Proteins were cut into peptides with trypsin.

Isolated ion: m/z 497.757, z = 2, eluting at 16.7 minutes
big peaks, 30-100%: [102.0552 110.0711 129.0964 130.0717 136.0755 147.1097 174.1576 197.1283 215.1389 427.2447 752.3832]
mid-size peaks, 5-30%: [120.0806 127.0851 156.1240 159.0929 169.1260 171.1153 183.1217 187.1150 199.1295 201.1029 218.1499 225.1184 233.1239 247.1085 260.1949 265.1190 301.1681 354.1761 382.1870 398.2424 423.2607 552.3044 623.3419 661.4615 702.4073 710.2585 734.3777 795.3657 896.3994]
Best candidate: EIEAEYLK (confidence 99%)
Mods: none
Molecular formula: C45H71N9O16
Theoretical neutral mass: 993.5019 Da
Matched intensity: 25%
Backbone bonds with an ion: 5 of 7
Order not shown by the fragments: E1-I2, L7-K8
Assignments:
m/z 102.0552: a1
m/z 136.0755: immonium Y
m/z 215.1389: a2
m/z 260.1949: y2
m/z 423.2607: y3
m/z 552.3044: y4
m/z 623.3419: y5
m/z 734.3777: y6-H2O
m/z 752.3832: y6